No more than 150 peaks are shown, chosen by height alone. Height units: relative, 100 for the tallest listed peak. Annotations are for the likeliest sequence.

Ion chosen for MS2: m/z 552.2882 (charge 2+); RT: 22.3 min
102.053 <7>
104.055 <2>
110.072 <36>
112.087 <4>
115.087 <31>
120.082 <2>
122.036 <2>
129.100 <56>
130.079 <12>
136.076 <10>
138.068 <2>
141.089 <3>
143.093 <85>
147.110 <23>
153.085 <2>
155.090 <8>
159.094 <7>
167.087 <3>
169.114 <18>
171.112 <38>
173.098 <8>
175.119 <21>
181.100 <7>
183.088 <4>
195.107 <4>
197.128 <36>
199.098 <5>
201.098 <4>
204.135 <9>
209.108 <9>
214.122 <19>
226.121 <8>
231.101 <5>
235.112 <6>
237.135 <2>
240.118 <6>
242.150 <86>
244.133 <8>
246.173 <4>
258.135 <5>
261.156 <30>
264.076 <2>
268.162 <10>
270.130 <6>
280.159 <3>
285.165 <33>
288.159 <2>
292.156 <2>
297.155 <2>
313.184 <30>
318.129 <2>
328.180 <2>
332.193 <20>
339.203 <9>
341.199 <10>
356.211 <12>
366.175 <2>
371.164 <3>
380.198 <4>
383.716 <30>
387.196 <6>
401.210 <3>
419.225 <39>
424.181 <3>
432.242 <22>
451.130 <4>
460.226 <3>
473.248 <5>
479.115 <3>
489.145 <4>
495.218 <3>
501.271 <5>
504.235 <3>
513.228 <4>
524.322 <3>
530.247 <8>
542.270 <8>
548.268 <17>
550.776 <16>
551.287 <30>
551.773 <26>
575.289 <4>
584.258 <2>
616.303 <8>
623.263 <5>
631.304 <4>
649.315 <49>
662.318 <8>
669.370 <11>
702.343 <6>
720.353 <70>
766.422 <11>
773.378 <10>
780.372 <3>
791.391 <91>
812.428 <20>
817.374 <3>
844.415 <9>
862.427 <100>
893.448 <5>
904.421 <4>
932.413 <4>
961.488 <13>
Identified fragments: 204.135 [y2 +GK], 261.156 [y3 +G], 332.193 [y4 +A], 419.225 [y5 +S], 548.268 [y6 +E], 649.315 [y7 +T], 720.353 [y8 +A], 791.391 [y9 +A], 862.427 [y10 +A], 961.488 [y11 +V], 242.150 [b3 +AAV], 313.184 [b4 +A], 244.133 [y3-NH3], 401.210 [y5-H2O], 631.304 [y7-H2O], 702.343 [y8-H2O], 773.378 [y9-H2O], 387.196 [y9-H2O²⁺], 844.415 [y10-H2O], 115.087 [a2], 171.112 [AV internal], 318.129 [TES internal]
Candidate sequences: {"AAVAAATESAGGK": "99%"}
Molecular formula: C45H78N14O18; Calculated monoisotopic mass: 1102.5619 Da; Precursor error: -0.0 ppm; Matched intensity: 45%; Bond coverage: 10 of 12; Measured neutral mass: 1102.562 Da

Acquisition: Taxonomy: Gallus gallus. Experimental condition: strain: specific-pathogen-free White Leghorn; material: spleen; time: 4 days post-infection. Proteins were proteolysed with trypsin. MS used: Q Exactive.